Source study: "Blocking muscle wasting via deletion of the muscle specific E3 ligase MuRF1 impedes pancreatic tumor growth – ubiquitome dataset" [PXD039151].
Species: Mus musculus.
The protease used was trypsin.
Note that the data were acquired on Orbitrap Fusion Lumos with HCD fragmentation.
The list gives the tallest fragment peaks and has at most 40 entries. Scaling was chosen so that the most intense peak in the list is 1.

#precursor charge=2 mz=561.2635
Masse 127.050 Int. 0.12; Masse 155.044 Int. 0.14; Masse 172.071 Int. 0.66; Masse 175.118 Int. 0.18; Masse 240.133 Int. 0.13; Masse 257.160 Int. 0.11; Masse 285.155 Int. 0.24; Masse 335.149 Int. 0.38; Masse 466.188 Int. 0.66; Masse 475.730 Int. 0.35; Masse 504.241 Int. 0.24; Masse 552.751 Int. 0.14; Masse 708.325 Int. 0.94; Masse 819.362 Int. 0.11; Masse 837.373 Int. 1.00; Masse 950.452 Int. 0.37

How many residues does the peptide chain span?
The peptide has 8 residues.

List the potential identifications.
{"GNLEK[+114.0429]MC[+57.0215]R": 0.99}

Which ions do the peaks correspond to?
m/z 155.044: b2-17
m/z 172.071: b2
m/z 175.118: y1
m/z 257.160: a3
m/z 285.155: b3
m/z 335.149: y2
m/z 466.188: y3
m/z 475.730: y6(2+)
m/z 552.751: p-17(2+)
m/z 708.325: y4
m/z 819.362: y5-18
m/z 837.373: y5
m/z 950.452: y6